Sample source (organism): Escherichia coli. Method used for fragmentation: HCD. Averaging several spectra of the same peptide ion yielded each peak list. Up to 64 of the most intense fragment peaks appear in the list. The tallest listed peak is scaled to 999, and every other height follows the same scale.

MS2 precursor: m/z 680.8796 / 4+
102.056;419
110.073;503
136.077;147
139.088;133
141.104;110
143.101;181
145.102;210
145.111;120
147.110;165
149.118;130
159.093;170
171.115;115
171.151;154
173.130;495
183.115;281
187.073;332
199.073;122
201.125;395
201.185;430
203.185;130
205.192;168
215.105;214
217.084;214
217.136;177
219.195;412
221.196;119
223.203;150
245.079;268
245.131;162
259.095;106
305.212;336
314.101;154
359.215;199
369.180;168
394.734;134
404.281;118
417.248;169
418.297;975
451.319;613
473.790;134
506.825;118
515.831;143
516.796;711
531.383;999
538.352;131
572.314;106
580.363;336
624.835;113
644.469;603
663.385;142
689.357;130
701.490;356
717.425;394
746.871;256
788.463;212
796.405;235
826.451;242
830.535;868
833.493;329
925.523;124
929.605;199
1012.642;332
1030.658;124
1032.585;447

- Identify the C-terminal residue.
  Lysine, i.e. K.

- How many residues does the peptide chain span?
  Its length is 19 residues.

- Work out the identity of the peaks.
  - b2+, 531.383
- b1+, 418.297
- b5+, 830.535
- y6++, 516.796
- y1+, 451.319
- b3+, 644.469
- imm. H, 110.073
- internal VT-CO, 173.130
- y6+, 1032.585
- imm. E, 102.056
- internal VT, 201.125
- y3+, 717.425
- b4+, 701.490
- y2+, 580.363
- tag ion, 305.212
- internal GE, 187.073
- b7-H2O+, 1012.642
- internal VT-H2O, 183.115
- internal DE, 245.079
- y10++, 746.871
- y11++, 796.405
- internal VD, 215.105
- internal ES, 217.084
- y4+, 788.463
- y3++, 359.215
- b6+, 929.605
- internal PF-CO, 217.136
- internal PF, 245.131
- y4++, 394.734
- y9++, 689.357
- b7+, 1030.658
- internal ES-H2O, 199.073
- internal IG, 171.115
- y8++, 624.835
- y7-H2O++, 572.314

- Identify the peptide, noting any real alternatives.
  [+304.2054]-ILIGEVTVVDESEPFAHEK[+304.2054]
Confidence in the match: very high, 99%
Lower-ranked matches: n/a

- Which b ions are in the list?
  b1, b2, b3, b4, b5, b6 and b7.

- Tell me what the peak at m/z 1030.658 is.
  m/z 1030.658 is b7+: the first 7 residues (ILIGEVT), charge 1+.